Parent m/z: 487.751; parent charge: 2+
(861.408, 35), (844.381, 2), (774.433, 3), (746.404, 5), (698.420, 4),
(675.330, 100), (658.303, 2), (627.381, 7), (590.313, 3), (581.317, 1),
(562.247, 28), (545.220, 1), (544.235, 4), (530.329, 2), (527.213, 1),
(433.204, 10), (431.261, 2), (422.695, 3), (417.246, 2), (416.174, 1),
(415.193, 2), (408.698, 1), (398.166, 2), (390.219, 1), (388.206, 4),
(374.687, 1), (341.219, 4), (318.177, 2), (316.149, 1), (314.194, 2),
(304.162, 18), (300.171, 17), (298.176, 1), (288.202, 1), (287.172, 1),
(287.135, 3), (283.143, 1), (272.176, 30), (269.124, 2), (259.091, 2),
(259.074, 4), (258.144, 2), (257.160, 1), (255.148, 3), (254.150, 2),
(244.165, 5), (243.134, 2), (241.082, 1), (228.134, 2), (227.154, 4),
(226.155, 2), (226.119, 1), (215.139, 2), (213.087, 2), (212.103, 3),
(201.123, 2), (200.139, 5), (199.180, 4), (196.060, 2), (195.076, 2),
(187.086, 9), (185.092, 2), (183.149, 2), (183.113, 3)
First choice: IWIEEER
Estimated probability: 99%
PTMs: none
Elemental formula: C44H67N11O14
Theoretical neutral mass: 973.4869 Da
Source protein: Large ribosomal subunit protein bL28 (rpmB, Q93SU8)
Taxon: Chlorobaculum tepidum
Neutral mass: 973.487 Da
Assignments: [(215.139, "internal-IE-CO"), (241.082, "internal-EE-H2O"), (243.134, "internal-IE"), (259.091, "internal-EE"), (272.176, "a2"), (287.135, "y2-NH3"), (300.171, "b2"), (304.162, "y2"), (415.193, "y3-H2O"), (416.174, "y3-NH3"), (422.695, "y6-NH3²⁺"), (433.204, "y3"), (544.235, "y4-H2O"), (545.220, "y4-NH3"), (562.247, "y4"), (658.303, "y5-NH3"), (675.330, "y5"), (844.381, "y6-NH3"), (861.408, "y6")]

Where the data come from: Species: Chlorobaculum tepidum TLS. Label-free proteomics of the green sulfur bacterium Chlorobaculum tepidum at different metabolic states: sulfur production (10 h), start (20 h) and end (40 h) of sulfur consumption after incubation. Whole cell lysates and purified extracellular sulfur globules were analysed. The sample: material: whole cell lysate; time: 40 hours post incubation. enzyme=trypsin. The data were collected using HCD fragmentation.